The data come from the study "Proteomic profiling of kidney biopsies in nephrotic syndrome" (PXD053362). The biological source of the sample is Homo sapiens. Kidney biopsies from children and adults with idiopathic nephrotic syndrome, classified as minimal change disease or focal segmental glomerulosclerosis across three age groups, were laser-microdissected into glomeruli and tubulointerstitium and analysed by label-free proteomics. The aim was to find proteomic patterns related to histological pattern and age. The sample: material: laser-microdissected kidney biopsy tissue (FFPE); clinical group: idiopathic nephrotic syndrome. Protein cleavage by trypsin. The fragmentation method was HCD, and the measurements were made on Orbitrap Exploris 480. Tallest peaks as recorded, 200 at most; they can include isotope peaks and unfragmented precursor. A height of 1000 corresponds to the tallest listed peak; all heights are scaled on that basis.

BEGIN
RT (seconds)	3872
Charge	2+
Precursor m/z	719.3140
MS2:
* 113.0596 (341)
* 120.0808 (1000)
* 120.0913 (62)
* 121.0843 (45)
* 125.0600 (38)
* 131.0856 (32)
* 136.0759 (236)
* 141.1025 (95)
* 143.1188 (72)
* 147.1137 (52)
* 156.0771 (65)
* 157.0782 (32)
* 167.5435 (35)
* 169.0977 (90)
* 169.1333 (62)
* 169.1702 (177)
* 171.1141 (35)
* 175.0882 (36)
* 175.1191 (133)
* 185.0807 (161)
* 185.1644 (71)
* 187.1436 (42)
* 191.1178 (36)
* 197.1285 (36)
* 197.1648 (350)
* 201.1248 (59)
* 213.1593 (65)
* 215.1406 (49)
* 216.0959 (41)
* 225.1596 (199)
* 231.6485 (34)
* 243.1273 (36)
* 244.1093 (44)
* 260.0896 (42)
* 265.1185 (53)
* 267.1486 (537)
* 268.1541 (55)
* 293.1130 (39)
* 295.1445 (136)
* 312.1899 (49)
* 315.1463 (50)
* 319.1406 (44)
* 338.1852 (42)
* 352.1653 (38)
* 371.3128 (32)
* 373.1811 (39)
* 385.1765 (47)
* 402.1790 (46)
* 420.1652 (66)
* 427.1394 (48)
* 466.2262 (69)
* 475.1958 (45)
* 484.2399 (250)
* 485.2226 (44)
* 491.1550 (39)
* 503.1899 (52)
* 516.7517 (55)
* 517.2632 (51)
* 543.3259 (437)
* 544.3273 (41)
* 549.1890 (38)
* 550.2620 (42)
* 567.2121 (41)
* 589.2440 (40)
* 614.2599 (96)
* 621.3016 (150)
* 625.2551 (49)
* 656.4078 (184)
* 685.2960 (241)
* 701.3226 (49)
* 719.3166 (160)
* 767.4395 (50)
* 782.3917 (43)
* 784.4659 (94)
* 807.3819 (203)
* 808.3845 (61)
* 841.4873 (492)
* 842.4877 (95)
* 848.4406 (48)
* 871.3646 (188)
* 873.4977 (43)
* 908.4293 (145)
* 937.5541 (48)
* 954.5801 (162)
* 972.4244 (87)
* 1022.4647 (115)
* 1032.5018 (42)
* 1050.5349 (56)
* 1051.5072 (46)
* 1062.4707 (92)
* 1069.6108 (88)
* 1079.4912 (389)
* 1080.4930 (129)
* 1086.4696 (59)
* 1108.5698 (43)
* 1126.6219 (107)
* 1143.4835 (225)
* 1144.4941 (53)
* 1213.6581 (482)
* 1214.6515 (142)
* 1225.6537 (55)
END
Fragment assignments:
175.12: y1
338.19: y2
485.22: y3
614.26: y4
685.30: y5
871.36: y6
972.42: y7
1086.47: y8
1143.48: y9
295.14: b2
352.17: b3
550.26: y4-CH4SO
621.30: y5-CH4SO
807.38: y6-CH4SO
908.43: y7-CH4SO
1022.46: y8-CH4SO
1079.49: y9-CH4SO
267.15: a2
719.32: p++
319.14: int. FGN
402.18: int. NTW
120.08: imm. F
136.08: imm. Y
121.08: imm. F isotope
268.15: a2 isotope
808.38: y6-CH4SO isotope
1080.49: y9-CH4SO isotope
1144.49: y9 isotope
Peptide call: FFGNTWAEM(ox)YR, secure, 99%
Mods: oxidation on M9
Calculated mass: 1436.6183 Da
Intensity explained: 42%
Bond coverage: 9 of 10
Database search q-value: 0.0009
Species: Homo sapiens
Measured neutral mass: 1436.613 Da
Order taken from the database: none